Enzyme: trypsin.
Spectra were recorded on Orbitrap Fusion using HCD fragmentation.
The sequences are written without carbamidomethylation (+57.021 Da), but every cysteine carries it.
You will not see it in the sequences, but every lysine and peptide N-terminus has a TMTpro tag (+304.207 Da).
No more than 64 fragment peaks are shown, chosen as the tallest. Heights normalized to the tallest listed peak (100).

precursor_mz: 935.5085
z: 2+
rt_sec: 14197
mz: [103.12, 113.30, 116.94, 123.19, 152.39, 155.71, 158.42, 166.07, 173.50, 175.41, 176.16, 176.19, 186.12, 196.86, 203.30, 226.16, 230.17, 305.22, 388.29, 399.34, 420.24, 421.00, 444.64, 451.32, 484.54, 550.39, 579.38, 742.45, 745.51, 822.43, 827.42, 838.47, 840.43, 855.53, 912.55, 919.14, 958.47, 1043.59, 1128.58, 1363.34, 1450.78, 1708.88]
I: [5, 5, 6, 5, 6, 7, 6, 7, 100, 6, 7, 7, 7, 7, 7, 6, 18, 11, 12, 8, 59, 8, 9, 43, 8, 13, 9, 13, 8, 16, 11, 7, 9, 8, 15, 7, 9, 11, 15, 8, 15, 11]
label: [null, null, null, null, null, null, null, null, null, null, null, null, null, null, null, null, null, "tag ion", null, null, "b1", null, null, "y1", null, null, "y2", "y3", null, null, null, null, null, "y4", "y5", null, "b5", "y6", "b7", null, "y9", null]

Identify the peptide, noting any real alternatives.
DPFYMGLYQK
Confidence: 99%

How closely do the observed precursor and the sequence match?
Using the theoretical m/z of 935.5069, one obtains an error of +1.7 ppm.

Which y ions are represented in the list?
y1, y2, y3, y4, y5, y6 and y9.

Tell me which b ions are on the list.
b1, b5 and b7.